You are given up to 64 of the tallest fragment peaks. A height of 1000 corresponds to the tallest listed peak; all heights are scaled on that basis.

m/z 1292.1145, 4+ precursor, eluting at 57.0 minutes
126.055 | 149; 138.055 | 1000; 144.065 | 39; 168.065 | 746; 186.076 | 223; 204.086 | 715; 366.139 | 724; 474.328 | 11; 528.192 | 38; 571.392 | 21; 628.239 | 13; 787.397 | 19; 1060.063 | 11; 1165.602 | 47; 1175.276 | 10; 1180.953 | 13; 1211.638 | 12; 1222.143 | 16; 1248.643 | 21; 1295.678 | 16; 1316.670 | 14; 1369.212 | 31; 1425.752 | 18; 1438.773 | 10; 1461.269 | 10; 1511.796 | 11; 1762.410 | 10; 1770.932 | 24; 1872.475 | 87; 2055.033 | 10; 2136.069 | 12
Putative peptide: YLGN[Glycan:HexNAc4Hex5]ATAIFFLPDEGKLQHLENELTHDIITK as its M+2 isotope, probability 0.90
Bonds covered: 8 of 30
Taxon: Homo sapiens
Measured neutral mass: 5164.429 Da (M+2 peak)
Order taken from the database: Y1-A5, A7-I8, P12-H19, L20-D27, I28-K31
Assigned peaks: 138.055 [HexNAc fragment oxonium], 144.065 [HexNAc fragment oxonium], 168.065 [HexNAc-2H2O oxonium], 186.076 [HexNAc-H2O oxonium], 204.086 [HexNAc oxonium], 366.139 [HexHexNAc oxonium], 474.328 [y4+], 528.192 [Hex2HexNAc oxonium], 787.397 [b8-NH3+], 1165.602 [y20++], 1180.953 [Y0+++], 1211.638 [b11+], 1222.143 [y21++], 1248.643 [Y1+++], 1295.678 [y22++], 1369.212 [y23++], 1425.752 [y12+], 1461.269 [y25++], 1511.796 [y26++], 1770.932 [Y0++], 1872.475 [Y1++], 2055.033 [Y3++], 2136.069 [Y4++]

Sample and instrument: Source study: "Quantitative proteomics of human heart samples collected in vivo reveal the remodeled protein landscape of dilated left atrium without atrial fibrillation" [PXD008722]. Species of origin: Homo sapiens. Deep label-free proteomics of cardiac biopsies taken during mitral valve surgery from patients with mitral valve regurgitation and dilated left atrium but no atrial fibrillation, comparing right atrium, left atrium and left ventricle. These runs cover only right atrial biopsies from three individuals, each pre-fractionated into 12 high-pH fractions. Conditions of this sample: material: right atrium biopsy; clinical group: mitral valve regurgitation; fraction: 4. Proteins were proteolysed with trypsin. Spectra were recorded on Q Exactive using HCD fragmentation.